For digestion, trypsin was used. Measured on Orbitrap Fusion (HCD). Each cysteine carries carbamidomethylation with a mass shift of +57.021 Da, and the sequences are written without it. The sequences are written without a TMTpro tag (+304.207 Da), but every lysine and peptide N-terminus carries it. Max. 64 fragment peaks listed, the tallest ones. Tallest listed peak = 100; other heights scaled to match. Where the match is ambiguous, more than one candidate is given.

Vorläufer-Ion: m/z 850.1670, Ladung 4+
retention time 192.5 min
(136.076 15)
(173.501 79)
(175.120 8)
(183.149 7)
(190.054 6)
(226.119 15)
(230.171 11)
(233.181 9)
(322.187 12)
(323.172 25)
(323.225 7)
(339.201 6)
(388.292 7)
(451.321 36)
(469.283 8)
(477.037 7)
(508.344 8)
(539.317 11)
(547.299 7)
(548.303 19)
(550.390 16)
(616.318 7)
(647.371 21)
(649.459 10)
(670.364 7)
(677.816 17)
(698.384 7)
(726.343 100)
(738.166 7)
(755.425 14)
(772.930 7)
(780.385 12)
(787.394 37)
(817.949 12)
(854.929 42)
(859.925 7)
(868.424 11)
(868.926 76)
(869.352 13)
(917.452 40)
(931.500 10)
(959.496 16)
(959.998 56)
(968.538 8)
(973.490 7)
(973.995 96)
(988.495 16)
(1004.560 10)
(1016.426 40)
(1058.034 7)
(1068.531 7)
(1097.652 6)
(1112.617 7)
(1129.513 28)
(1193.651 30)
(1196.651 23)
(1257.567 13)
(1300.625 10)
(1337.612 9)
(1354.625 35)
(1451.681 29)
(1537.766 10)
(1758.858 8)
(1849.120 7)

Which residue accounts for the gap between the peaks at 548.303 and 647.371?
The peaks are 99.068 apart, matching valine (V) with residue mass 99.068.

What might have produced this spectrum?
ENVPEDSRPSTGYPLPPQIFNECQYR
P(correct): 0.99
Other candidates: nothing close

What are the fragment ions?
imm. Y 136.076, y1 175.120, int. PQ 226.119, int. PPQ 323.172, int. PQI 339.201, b2 548.303, b8^2 616.318, b3 647.371, y10^2 677.816, y11^2 726.343, b12^2 787.394, b13-18^2 859.925, b13^2 868.926, y6 869.352, b14^2 917.452, b15^2 973.995, b6 988.495, y7 1016.426, y8 1129.513, y9 1257.567, y10 1354.625, y11 1451.681

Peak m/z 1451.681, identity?
m/z 1451.681 = y11; the last 11 residues (PPQIFNECQYR), charge 1+.

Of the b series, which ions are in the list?
b2, b3, b6, b8, b12, b13, b14 and b15.